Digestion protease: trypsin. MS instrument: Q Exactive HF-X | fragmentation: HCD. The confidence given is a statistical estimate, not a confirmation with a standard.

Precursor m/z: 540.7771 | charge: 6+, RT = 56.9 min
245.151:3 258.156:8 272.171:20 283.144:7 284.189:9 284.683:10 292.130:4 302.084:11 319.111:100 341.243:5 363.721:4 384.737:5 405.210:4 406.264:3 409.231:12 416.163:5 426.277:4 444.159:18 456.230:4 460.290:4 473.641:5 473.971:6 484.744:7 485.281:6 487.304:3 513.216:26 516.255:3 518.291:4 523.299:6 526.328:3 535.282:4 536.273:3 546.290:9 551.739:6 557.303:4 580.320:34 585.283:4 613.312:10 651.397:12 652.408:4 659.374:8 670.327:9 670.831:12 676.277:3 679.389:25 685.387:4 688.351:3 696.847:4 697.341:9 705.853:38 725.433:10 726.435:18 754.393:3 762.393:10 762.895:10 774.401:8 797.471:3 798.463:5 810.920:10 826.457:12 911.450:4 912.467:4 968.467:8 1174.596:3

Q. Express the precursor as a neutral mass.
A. The calculation (m/z − 1.00728) × 6 returns 3238.619 Da.

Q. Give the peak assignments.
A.
272.171,y2 +PR
409.231,y3 +H
546.290,y4 +H
659.374,y5 +I
774.401,y6 +D
456.230,y7^2 +H
484.744,y8^2 +G
613.312,y11^2 +GSL
705.853,y13^2 +AN
762.393,y14^2 +I
810.920,y15^2 +P
258.156,b2 +RT
523.299,b5 +PPA
580.320,b6 +G
679.389,b7 +V
826.457,b8 +F
1174.596,b11 +YQG
696.847,y13-H2O^2
697.341,y13-NH3^2
651.397,a7
798.463,a8
292.130,int(YQ)
762.895,y14^2 isotope

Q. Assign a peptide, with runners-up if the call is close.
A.
1. RTPPAGVFYQGWSATPIANGSLGHDIHHPR - near certain, 99%

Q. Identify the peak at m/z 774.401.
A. The peak at m/z 774.401 is the ion y6, which here means the last 6 residues (DIHHPR), charge 1+.